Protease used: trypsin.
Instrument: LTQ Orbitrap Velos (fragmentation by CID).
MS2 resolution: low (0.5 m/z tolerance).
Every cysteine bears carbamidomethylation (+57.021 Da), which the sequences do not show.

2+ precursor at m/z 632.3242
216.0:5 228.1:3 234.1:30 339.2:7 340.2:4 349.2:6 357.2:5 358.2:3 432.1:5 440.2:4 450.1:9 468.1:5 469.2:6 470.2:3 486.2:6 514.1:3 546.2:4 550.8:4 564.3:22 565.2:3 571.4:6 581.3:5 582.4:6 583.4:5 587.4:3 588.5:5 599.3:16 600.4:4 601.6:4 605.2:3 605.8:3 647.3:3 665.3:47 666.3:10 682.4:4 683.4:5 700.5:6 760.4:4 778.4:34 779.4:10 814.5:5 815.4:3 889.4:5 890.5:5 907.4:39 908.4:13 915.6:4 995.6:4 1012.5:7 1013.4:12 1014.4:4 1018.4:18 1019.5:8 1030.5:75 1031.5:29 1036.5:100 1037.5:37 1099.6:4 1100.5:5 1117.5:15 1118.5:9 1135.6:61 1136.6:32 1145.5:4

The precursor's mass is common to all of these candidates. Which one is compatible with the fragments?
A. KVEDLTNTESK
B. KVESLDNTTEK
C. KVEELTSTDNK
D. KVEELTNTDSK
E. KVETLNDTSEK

Answer D: KVEELTNTDSK. How many b and y ions match? 9 for A, 6 for B, 12 for C, 18 for D and 7 for E.

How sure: confident
Assigned peaks:
ion	m/z
y2	234.1
y3	349.2
y4	450.1
y5	564.3
y6	665.3
y7	778.4
y8	907.4
y9	1036.5
y10	1135.6
b2	228.1
b3	357.2
b4	486.2
b5	599.3
b6	700.5
b7	814.5
b8	915.6
b9	1030.5
b10	1117.5
y2-H2O	216.0
y4-H2O	432.1
y5-H2O	546.2
y6-H2O	647.3
y7-H2O	760.4
y8-H2O	889.4
y9-H2O	1018.4
b3-H2O	339.2
b4-H2O	468.1
b4-NH3	469.2
b5-H2O	581.3
b6-H2O	682.4
b6-NH3	683.4
b9-H2O	1012.5
b9-NH3	1013.4
b10-H2O	1099.6
b10-NH3	1100.5
y5 isotope	565.2
b5 isotope	600.4
y6 isotope	666.3
y7 isotope	779.4
y8 isotope	908.4
b9-NH3 isotope	1014.4
y9-H2O isotope	1019.5
b9 isotope	1031.5
y9 isotope	1037.5
y10 isotope	1136.6